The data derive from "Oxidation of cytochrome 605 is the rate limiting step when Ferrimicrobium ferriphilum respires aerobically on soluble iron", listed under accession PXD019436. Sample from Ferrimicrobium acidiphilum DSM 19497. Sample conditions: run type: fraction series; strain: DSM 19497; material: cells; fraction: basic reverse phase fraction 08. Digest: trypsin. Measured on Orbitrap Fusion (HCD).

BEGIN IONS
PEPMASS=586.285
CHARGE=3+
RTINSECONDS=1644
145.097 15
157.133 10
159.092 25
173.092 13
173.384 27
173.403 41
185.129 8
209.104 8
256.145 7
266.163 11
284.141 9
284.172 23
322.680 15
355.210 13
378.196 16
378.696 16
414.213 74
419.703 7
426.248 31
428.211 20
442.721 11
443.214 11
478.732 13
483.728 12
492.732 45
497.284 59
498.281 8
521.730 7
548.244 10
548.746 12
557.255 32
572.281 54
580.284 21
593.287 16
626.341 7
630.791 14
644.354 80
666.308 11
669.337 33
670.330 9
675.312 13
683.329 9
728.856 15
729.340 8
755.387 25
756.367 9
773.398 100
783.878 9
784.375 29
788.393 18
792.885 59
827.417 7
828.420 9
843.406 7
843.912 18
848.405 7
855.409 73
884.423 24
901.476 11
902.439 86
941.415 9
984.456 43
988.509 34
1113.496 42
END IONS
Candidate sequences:
* ATQRDPWQ[Deamidated]EFAAAHK (prob. 0.99)
Modified residues: deamidation on Q8; Formula: C78H113N23O24; Measured neutral mass: 1755.833 Da; Residues whose order the peaks leave open: R4-D5, H14-K15
Ion assignments:
ion	m/z
a2	145.10
immonium W	159.09
b2	173.09
int AH	209.10
int PW-CO	256.15
y2-H2O	266.16
int PW	284.14
y2	284.17
y6 2+	322.68
y3	355.21
y7-H2O 2+	378.20
y4	426.25
b7 2+	428.21
y8-H2O 2+	442.72
y8-NH3 2+	443.21
b8-H2O 2+	483.73
b8 2+	492.73
y5	497.28
b9-H2O 2+	548.24
b9-NH3 2+	548.75
b9 2+	557.26
b5	572.28
p-H2O 3+	580.28
y10 2+	593.29
b10 2+	630.79
y6	644.35
b11 2+	666.31
b6	669.34
y12 2+	728.86
y7-H2O	755.39
y7-NH3	756.37
y7	773.40
y13-H2O 2+	783.88
y13-NH3 2+	784.38
y13 2+	792.89
a7	827.42
y14 2+	843.41
b7	855.41
y8-H2O	884.42
y8	902.44
b8	984.46
b9	1113.50